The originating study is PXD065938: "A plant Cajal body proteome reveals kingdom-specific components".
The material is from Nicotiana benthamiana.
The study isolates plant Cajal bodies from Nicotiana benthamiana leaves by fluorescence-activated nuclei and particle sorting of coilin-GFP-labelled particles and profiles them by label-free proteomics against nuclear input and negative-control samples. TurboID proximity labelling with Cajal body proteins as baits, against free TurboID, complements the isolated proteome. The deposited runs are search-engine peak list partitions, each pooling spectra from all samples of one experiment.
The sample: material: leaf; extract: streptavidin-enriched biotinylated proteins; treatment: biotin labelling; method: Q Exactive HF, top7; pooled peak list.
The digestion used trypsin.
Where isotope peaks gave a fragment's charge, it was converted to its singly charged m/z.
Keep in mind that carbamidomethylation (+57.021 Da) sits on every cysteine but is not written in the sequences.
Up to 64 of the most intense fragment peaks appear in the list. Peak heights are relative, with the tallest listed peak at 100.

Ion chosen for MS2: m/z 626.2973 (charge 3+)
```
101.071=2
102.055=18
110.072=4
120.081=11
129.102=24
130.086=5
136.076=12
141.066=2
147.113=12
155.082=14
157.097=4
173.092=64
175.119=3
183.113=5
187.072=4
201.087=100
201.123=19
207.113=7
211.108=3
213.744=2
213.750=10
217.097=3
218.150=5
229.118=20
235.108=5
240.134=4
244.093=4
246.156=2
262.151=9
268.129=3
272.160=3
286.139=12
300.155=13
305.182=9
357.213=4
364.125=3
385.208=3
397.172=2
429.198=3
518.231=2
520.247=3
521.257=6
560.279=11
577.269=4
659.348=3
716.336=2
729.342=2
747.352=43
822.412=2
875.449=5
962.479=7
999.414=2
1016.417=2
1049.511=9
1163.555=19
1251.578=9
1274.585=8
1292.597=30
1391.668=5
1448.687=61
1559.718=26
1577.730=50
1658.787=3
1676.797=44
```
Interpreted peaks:
| m/z | ion |
|---|---|
| 102.055 | imm E |
| 129.102 | y1-18 |
| 130.086 | y1-17 |
| 147.113 | y1 |
| 157.097 | GV internal |
| 173.092 | a2 |
| 187.072 | EG internal |
| 201.087 | b2 |
| 201.123 | y2-17 |
| 211.108 | EV-18 internal |
| 218.150 | y2 |
| 229.118 | EV internal |
| 244.093 | EN internal |
| 268.129 | VEG-18 internal |
| 272.160 | a3 |
| 286.139 | VEG internal |
| 300.155 | b3 |
| 305.182 | y3 |
| 385.208 | VEGV internal |
| 429.198 | b4 |
| 521.257 | y5 |
| 716.336 | y14-17(2+) |
| 729.342 | y7-18 |
| 747.352 | y7 |
| 875.449 | y8 |
| 962.479 | y9 |
| 1049.511 | y10 |
| 1163.555 | y11 |
| 1274.585 | y12-18 |
| 1292.597 | y12 |
| 1391.668 | y13 |
| 1448.687 | y14 |
| 1559.718 | y15-18 |
| 1577.730 | y15 |
| 1658.787 | y16-18 |
| 1676.797 | y16 |
Match: AEVEGVENSSKPESESAK (confidence 99%)
Chemical formula: C76H125N21O34
Calculated monoisotopic mass: 1875.8698 Da
Precursor mass error: +0.2 ppm
Bonds covered: 14 of 17
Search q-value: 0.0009
Neutral mass: 1875.870 Da
Residues the ladder does not order: A1-E2, P12-E13, S14-E15